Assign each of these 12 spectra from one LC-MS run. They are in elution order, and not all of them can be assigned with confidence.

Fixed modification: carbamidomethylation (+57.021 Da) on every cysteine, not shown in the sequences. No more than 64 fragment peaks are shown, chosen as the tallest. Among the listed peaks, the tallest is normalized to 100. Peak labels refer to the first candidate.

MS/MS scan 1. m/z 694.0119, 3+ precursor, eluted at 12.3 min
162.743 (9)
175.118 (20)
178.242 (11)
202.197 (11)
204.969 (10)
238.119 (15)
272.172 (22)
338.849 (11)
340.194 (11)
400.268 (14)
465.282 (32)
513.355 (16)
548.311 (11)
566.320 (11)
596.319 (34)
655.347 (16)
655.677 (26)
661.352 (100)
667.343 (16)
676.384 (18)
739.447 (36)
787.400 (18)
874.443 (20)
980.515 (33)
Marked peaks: 175.12: y1, 272.17: y2, 400.27: y3, 513.36: y4, 596.32: b5-NH3, 661.35: precursor-H3PO4³⁺, 739.45: y6, 787.40: b7, 874.44: b8, 980.52: y9-H3PO4
Rank 1: LRQQSSSSKGDS[Phospho]PELKPR
Confidence: 0.90

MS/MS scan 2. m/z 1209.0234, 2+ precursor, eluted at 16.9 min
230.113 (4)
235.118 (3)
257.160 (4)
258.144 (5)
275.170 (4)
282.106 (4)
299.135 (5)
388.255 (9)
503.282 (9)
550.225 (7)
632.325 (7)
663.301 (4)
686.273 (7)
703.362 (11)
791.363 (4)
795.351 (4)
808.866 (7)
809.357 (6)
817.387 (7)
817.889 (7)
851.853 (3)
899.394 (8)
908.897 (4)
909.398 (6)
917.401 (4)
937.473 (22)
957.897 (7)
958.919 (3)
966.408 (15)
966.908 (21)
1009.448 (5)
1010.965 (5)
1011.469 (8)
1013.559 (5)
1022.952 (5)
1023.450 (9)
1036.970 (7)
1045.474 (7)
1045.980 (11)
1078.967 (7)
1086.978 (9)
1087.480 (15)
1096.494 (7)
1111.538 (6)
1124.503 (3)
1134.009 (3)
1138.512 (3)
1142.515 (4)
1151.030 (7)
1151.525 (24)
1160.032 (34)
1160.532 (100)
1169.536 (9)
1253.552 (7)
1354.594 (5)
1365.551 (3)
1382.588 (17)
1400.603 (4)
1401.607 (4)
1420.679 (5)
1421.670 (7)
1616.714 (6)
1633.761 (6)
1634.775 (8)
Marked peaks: 230.11: b2, 235.12: internal PH, 257.16: y2-H2O, 258.14: y2-NH3, 275.17: y2, 299.14: b3-H3PO4, 388.26: y3, 503.28: y4, 550.23: internal PHAED, 632.33: y5, 686.27: b7-H3PO4, 703.36: y6, 808.87: b15-H3PO4²⁺, 899.39: b9-H3PO4, 908.90: b17-H3PO4²⁺, 909.40: b17-H3PO4²⁺ iso1, 937.47: y8, 957.90: b17²⁺, 966.41: b18-H3PO4²⁺, 966.91: b18-H3PO4²⁺ iso1, 1010.97: y18²⁺, 1011.47: y18²⁺ iso1, 1022.95: b19-H3PO4²⁺, 1023.45: b19-H3PO4²⁺ iso1, 1045.47: y19-H3PO4²⁺, 1045.98: y19-H3PO4²⁺ iso1, 1086.98: b20-H3PO4²⁺, 1087.48: b20-H3PO4²⁺ iso1, 1124.50: b11-H3PO4, 1160.03: precursor-H3PO4²⁺, 1253.55: b12-H3PO4, 1382.59: b13-H3PO4, 1420.68: y12, 1421.67: y12 iso1, 1616.71: b15-H3PO4
Rank 1: TQS[Phospho]SGQDGRPQEEPHAEDLQK
Confidence: 0.95

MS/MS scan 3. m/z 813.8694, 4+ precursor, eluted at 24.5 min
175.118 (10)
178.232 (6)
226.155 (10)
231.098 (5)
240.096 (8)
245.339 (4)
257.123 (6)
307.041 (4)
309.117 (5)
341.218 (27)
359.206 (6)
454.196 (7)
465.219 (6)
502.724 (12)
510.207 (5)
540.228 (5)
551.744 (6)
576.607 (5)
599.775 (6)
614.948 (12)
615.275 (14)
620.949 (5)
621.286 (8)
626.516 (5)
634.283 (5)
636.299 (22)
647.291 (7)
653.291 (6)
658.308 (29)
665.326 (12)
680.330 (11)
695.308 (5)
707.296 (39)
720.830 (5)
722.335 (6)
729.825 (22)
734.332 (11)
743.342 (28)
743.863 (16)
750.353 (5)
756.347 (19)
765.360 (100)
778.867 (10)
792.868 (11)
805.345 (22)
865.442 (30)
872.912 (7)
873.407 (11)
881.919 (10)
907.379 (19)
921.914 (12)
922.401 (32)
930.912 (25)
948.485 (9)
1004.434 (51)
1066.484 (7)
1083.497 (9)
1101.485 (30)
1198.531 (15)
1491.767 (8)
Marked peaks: 240.10: b2-NH3, 257.12: b2, 454.20: y8²⁺, 465.22: y4, 502.72: y9²⁺, 540.23: internal PPTED, 599.78: y11²⁺, 620.95: b16³⁺, 621.29: b16³⁺ iso1, 653.29: b17³⁺, 750.35: b20³⁺, 881.92: b16-H3PO4²⁺, 907.38: y8, 921.91: b16-H2O²⁺, 922.40: b16-NH3²⁺, 930.91: b16²⁺, 1004.43: y9, 1083.50: b10-H3PO4, 1101.49: y10, 1198.53: y11
Rank 1: QQSQPTKESS[Phospho]PPREEAPPPPPPTEDSCAK
Confidence: 0.65
Close rivals: QQSQPTKES[Phospho]SPPREEAPPPPPPTEDSCAK (0.20)

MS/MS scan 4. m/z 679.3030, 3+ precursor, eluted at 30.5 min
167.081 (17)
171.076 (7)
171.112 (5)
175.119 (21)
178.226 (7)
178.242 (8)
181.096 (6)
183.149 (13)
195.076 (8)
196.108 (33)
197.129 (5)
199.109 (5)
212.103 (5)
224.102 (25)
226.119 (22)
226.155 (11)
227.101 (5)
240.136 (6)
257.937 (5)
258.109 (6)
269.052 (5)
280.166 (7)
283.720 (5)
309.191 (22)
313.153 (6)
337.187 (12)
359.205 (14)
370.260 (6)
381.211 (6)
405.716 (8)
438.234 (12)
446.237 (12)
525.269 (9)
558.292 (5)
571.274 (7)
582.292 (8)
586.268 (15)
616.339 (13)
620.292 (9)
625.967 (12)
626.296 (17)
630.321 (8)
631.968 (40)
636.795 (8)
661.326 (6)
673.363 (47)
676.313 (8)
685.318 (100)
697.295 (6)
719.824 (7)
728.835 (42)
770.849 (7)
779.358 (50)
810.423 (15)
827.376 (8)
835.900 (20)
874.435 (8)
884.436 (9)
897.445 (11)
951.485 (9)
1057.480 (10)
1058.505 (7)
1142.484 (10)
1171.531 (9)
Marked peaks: 171.08: b2-H3PO4, 171.11: internal GL, 175.12: y1, 181.10: internal PT-H2O, 199.11: internal PT, 269.05: b2, 280.17: y5²⁺, 313.15: internal PTN, 337.19: y7²⁺, 359.21: y3, 381.21: b4-H3PO4, 405.72: y8²⁺, 446.24: y4, 586.27: y11²⁺, 616.34: y6, 636.80: y12²⁺, 673.36: y7, 676.31: y13-H2O²⁺, 685.32: y13²⁺, 719.82: y14-H2O²⁺, 728.84: y14²⁺, 770.85: y15-NH3²⁺, 779.36: y15²⁺, 810.42: y8, 827.38: y16-NH3²⁺, 835.90: y16²⁺, 884.44: y17²⁺, 897.45: y9, 1057.48: y10, 1171.53: y11
Rank 1: TS[Phospho]PLTSPTNCSHGGLSPSR
Confidence: 0.85
Close rivals: T[Phospho]SPLTSPTNCSHGGLSPSR (0.10)

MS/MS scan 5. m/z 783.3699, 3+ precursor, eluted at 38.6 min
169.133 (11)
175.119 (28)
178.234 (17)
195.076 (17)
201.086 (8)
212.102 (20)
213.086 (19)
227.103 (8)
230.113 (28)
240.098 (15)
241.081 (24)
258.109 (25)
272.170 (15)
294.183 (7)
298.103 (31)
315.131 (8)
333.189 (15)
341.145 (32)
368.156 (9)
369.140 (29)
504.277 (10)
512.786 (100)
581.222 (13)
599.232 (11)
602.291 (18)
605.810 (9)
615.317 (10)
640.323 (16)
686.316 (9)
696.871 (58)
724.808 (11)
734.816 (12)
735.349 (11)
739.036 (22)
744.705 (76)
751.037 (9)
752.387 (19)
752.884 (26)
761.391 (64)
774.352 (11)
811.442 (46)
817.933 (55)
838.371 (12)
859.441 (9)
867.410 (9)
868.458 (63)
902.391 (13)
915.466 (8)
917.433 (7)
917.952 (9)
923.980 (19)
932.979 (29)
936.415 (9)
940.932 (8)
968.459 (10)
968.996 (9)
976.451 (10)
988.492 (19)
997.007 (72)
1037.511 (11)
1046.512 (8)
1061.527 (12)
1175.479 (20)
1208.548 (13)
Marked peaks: 175.12: y1, 201.09: internal AE, 230.11: a2, 240.10: b2-H2O, 241.08: b2-NH3, 258.11: b2, 298.10: b3-NH3, 315.13: b3, 368.16: b4-H2O, 369.14: b4-NH3, 504.28: y9-NH3²⁺, 512.79: y9²⁺, 599.23: b6-NH3, 605.81: y11²⁺, 615.32: y5, 640.32: y12-H3PO4²⁺, 696.87: y13-H3PO4²⁺, 761.39: y14-H3PO4²⁺, 811.44: y7, 817.93: y15-H3PO4²⁺, 868.46: y16-H3PO4²⁺, 932.98: y17-H3PO4²⁺, 997.01: y19-H3PO4²⁺, 1061.53: y20-H3PO4²⁺
Rank 1: QEGAETLELS[Phospho]ADGRPVTTHTR
Confidence: 0.99

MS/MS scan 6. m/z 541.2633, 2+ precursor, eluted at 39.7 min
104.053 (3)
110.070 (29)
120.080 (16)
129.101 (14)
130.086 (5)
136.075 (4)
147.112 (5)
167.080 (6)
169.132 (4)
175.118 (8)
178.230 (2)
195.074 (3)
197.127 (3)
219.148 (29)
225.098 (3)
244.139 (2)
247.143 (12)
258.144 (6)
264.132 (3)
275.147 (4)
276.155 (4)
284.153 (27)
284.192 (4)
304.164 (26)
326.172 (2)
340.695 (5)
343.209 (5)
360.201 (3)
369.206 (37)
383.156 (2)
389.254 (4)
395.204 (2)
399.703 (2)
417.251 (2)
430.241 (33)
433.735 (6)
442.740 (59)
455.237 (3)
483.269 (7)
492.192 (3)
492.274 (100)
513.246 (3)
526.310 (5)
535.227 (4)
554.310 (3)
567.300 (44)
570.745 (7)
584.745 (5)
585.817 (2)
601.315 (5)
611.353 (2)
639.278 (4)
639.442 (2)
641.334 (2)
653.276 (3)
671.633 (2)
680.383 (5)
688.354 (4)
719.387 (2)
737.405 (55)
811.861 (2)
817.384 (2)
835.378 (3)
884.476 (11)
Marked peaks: 110.07: H immonium, 120.08: F immonium, 175.12: y1, 219.15: a2, 225.10: internal HS, 244.14: y2-H3PO4, 247.14: b2, 284.15: y5-H3PO4²⁺, 304.16: b3, 340.70: y6-H3PO4²⁺, 343.21: y3-H3PO4, 369.21: y7-H3PO4²⁺, 389.25: a4, 395.20: internal GLHS, 417.25: b4, 430.24: y4-H3PO4, 442.74: y8-H3PO4²⁺, 455.24: internal FGLH, 492.27: precursor-H3PO4²⁺, 526.31: a5, 554.31: b5, 567.30: y5-H3PO4, 641.33: b6, 680.38: y6-H3PO4, 737.41: y7-H3PO4, 835.38: y7, 884.48: y8-H3PO4
Rank 1: VFGLHSVS[Phospho]R
Confidence: 0.95

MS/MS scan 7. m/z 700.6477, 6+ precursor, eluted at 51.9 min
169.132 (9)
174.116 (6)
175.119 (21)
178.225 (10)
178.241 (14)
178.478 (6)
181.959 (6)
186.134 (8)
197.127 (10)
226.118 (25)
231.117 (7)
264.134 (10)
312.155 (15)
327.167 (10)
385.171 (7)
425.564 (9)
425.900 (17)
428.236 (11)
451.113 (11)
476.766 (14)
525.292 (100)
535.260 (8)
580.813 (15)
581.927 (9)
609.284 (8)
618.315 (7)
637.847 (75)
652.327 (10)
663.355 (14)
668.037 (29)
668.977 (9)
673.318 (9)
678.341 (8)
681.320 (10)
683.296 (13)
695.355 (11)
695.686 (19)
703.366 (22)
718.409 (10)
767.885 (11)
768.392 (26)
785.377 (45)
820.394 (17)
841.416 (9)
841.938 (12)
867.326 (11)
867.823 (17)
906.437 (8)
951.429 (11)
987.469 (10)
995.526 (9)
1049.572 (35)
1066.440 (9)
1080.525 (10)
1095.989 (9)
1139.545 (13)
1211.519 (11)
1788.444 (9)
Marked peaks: 169.13: internal PV-CO, 175.12: y1, 197.13: internal PV, 226.12: internal PQ, 312.16: internal PVD, 327.17: internal PASA, 425.56: y11³⁺, 428.24: y7²⁺, 476.77: y8²⁺, 525.29: y9²⁺, 580.81: y10-NH3²⁺, 637.85: y11²⁺, 703.37: y12²⁺, 718.41: y6, 767.89: y13²⁺, 785.38: b9, 841.42: y14²⁺, 1049.57: y9
Rank 1: GSGEKPASAPVDDTES[Phospho]LHSQGEEEFEMPQPPHGHVLHR
Confidence: 0.35
Close rivals: GSGEKPASAPVDDTESLHS[Phospho]QGEEEFEMPQPPHGHVLHR (0.35); GSGEKPASAPVDDT[Phospho]ESLHSQGEEEFEMPQPPHGHVLHR (0.20)

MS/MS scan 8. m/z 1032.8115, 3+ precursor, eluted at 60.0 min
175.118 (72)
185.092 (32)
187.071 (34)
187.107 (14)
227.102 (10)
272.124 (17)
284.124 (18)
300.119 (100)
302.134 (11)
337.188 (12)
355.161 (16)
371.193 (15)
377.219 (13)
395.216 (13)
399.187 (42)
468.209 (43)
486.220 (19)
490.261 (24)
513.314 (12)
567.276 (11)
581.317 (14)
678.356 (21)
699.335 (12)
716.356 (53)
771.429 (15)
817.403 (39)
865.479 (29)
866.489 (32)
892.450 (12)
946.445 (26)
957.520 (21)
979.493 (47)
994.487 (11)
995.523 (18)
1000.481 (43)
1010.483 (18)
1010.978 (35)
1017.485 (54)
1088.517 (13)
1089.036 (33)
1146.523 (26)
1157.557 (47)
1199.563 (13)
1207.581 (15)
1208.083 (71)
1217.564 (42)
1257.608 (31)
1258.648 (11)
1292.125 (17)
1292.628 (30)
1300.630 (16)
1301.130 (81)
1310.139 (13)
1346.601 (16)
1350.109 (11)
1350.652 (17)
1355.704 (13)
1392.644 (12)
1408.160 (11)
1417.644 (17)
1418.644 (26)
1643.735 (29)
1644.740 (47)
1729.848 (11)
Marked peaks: 175.12: y1, 185.09: b2, 187.07: internal AD, 187.11: internal VS, 227.10: internal PE, 272.12: a3, 284.12: internal DVS-H2O, 300.12: b3, 302.13: internal DVS, 371.19: a4, 395.22: internal THR, 399.19: b4, 468.21: b5-H2O, 486.22: b5, 490.26: y4, 567.28: b6-H2O, 678.36: b13-H3PO4²⁺, 699.34: y6-NH3, 716.36: y6, 817.40: y7, 946.45: y8, 979.49: b9, 1010.48: y19-H3PO4²⁺, 1010.98: y19-H3PO4²⁺ iso1, 1017.49: y9, 1088.52: y20-H3PO4²⁺, 1146.52: y10, 1207.58: y22-H3PO4²⁺, 1217.56: y11, 1300.63: y24-H3PO4²⁺, 1346.60: y12, 1355.70: b13-H3PO4, 1417.64: y13, 1418.64: y13 iso1, 1643.74: y15, 1644.74: y15 iso1
Rank 1: [Acetyl]-AADVSVTHRPPLS[Phospho]PEAEAEAETPETVDR
Confidence: 0.99

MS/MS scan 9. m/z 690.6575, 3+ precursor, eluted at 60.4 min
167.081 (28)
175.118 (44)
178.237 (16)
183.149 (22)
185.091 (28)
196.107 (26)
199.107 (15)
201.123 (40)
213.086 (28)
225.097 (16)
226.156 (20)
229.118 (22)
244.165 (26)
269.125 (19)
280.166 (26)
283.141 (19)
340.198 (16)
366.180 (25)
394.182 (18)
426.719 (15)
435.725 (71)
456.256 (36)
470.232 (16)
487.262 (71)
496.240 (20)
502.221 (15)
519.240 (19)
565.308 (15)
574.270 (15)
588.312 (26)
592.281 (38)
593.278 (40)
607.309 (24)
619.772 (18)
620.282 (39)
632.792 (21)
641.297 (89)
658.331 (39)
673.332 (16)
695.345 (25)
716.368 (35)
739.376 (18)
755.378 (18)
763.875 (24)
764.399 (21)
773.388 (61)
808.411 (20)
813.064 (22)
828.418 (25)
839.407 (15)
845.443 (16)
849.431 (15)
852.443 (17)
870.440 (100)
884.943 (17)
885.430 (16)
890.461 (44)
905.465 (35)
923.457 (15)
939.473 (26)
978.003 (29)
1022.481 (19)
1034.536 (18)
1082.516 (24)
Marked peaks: 175.12: y1, 283.14: internal PGGA, 426.72: y10-H2O²⁺, 435.73: y10²⁺, 470.23: y5-NH3, 487.26: y5, 496.24: b5-H3PO4, 588.31: y6, 607.31: internal PPTVPD, 716.37: y8, 755.38: y9-H2O, 773.39: y9, 870.44: y10, 890.46: b9-H3PO4, 1082.52: y12
Rank 1: ESPLS[Phospho]PPTVPDPGGATPGSAR
Confidence: 0.50
Close rivals: ES[Phospho]PLSPPTVPDPGGATPGSAR (0.35); ESPLSPPT[Phospho]VPDPGGATPGSAR (0.05)

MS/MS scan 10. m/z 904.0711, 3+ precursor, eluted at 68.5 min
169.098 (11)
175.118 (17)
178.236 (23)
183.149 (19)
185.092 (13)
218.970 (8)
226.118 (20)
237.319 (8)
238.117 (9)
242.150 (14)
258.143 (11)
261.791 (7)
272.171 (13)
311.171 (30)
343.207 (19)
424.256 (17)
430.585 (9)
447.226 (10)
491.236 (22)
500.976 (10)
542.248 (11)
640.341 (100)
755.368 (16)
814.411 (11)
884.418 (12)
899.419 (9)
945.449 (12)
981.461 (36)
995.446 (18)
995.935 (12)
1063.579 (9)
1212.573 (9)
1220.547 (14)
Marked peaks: 169.10: internal PA, 175.12: y1, 242.15: b3, 272.17: y2, 343.21: y3, 491.24: y9²⁺, 542.25: internal PISED, 640.34: y6, 755.37: y7, 884.42: y8, 981.46: y9
Rank 1: GAIYS[Phospho]IPISEDGGGGSSTPEDPAEAPR
Confidence: 0.30
Close rivals: GAIYSIPISEDGGGGS[Phospho]STPEDPAEAPR (0.15); GAIYSIPIS[Phospho]EDGGGGSSTPEDPAEAPR (0.10); GAIYSIPISEDGGGGSST[Phospho]PEDPAEAPR (0.10)

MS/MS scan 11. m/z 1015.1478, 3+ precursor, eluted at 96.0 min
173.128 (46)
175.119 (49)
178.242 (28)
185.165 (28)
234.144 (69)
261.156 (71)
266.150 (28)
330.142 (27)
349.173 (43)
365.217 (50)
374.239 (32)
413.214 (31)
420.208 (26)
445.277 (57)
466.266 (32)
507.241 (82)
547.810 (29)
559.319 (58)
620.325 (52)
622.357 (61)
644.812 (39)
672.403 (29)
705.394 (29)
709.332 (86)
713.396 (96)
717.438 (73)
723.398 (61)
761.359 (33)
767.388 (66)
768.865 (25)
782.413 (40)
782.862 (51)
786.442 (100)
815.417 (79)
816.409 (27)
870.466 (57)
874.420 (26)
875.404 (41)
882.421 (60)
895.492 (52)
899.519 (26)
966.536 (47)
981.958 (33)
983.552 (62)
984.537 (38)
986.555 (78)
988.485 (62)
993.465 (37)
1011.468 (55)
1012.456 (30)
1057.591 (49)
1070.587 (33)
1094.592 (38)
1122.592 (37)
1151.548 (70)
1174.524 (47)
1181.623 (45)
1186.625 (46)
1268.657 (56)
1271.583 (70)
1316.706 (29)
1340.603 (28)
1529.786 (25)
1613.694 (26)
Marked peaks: 175.12: y1, 547.81: y10-H3PO4²⁺, 644.81: b11²⁺, 709.33: b12²⁺, 713.40: y6, 761.36: b7, 782.41: y7-H3PO4, 782.86: b13²⁺, 874.42: b15-NH3²⁺, 875.40: b8, 895.49: y8-H3PO4, 966.54: y9-H3PO4, 981.96: b17-NH3²⁺, 988.49: b9, 993.47: y8, 1094.59: y10-H3PO4, 1151.55: b10, 1181.62: y11-H3PO4, 1268.66: y12-H3PO4, 1271.58: b11-NH3
Rank 1: [Gln->pyro-Glu]-QLAQEAHNIYHEFLSSQALS[Phospho]PVNIDR
Confidence: 0.99
Probable co-eluting peptide: TVPPAVTGVTFLSGGQSEEEASINLNAINK, 3+, precursor 1015.19. Ions: 261.16: y2, 374.24: y3, 445.28: y4, 466.27: b5, 559.32: y5, 672.40: y6, 786.44: y7, 1070.59: b11

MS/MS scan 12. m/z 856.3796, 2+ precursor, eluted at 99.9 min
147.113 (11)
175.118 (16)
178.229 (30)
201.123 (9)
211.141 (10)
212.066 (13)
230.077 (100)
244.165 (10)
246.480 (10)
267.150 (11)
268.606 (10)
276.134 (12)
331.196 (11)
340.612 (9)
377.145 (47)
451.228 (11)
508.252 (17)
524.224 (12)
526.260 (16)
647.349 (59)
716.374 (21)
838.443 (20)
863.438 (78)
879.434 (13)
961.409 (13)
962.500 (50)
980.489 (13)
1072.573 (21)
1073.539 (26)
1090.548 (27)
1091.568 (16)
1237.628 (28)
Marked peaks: 175.12: y1, 212.07: b2-H2O, 230.08: b2, 276.13: internal FQ, 377.15: b3, 451.23: y3, 647.35: y5, 716.37: y6-H3PO4, 863.44: y7-H3PO4, 961.41: y7, 962.50: y8-H3PO4, 1237.63: y10-H3PO4
Rank 1: DNFFQVFS[Phospho]PVFER
Confidence: 0.99

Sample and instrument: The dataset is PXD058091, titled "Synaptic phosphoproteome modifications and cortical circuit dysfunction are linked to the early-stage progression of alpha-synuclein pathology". The sample was prepared from Mus musculus. Mice were injected in the cortex or striatum with mouse alpha-synuclein preformed fibrils (PFFs) or monomeric alpha-synuclein as control to model early synucleinopathy. Phosphoproteomics of sensorimotor cortex homogenates 3 months post-injection compares PFF- versus monomer-injected animals for each injection site. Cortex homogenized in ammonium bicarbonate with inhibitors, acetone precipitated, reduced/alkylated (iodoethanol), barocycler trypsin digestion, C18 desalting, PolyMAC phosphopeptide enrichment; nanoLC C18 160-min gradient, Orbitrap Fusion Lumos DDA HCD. Recorded for this sample: strain: C57; material: sensorimotor cortex homogenate; treatment: alpha-synuclein preformed fibrils; time: 3 months post-injection; extract: phosphopeptide enrichment (PolyMAC). Protein digestion was performed with trypsin. Run on Orbitrap Fusion Lumos, fragmented with HCD.